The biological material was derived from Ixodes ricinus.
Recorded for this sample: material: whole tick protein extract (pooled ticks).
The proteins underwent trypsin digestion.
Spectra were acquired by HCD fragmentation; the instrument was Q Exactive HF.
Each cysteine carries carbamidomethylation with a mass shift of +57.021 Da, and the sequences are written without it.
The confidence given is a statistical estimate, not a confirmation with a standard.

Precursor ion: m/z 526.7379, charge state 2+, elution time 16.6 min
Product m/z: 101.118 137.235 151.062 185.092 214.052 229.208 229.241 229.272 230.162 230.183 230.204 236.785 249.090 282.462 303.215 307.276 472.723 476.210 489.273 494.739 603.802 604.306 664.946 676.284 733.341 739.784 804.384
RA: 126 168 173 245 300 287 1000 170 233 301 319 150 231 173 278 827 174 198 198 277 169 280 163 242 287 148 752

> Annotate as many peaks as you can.
804.384 → y7
733.341 → y6
604.306 → y5
303.215 → y2
494.739 → prec-CH4SO^2
185.092 → b2-CH4SO
249.090 → b2
476.210 → y8^2
489.273 → y4

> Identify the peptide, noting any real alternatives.
TM(ox)AEDADRK
Probability correct: 99%